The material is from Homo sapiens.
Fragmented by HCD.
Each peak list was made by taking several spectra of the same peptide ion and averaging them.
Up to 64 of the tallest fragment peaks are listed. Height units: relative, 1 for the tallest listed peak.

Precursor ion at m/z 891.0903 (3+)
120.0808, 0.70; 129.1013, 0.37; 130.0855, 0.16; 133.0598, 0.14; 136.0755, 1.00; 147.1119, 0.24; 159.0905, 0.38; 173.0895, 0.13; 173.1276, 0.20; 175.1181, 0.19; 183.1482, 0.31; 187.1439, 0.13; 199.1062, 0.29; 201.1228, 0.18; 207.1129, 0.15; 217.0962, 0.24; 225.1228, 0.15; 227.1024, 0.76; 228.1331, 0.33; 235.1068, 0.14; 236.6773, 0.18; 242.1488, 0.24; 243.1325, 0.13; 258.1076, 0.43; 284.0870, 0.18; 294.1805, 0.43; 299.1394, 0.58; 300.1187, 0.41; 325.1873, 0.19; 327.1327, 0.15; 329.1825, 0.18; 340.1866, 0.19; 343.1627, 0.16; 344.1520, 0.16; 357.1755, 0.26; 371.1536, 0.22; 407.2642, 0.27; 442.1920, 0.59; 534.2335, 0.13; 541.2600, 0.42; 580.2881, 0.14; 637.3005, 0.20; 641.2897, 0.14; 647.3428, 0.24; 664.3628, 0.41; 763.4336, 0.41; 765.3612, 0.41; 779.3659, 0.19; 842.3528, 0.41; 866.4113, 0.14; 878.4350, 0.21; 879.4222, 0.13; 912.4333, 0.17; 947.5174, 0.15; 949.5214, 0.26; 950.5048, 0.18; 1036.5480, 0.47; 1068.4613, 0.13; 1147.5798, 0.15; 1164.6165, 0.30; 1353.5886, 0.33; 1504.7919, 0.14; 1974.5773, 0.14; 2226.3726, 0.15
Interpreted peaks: y1 +K = 147.1119, y2 +F = 294.1805, y3 +I = 407.2642, y5 +QE = 664.3628, y6 +V = 763.4336, y7 +W = 949.5214, y8 +S = 1036.5480, y9 +Q = 1164.6165, b2 +YY = 327.1327, y1-H2O = 129.1013, y1-NH3 = 130.0855, y5-NH3 = 647.3428, y9-NH3 = 1147.5798, a2 = 299.1394, int. AAV = 242.1488, int. DAA = 258.1076, int. PSD = 300.1187, int. LQS = 329.1825, int. PEL = 340.1866, int. VQE = 357.1755, int. PSDA = 371.1536, int. PSDAA = 442.1920, int. PSDAAV = 541.2600, immonium F = 120.0808, immonium Y = 136.0755, immonium W = 159.0905
Peptide matches:
1. YYPSDAAVEGDPELQSWVQEIFK (0.90)
PTMs: none; Share of listed intensity explained: 55%; From protein: Arachidonate 12-lipoxygenase, 12R-type (ALOX12B, O75342); Position in protein: 520-542; Protein's organism: Homo sapiens; Residues whose order the peaks leave open: P3-L14, Q19-E20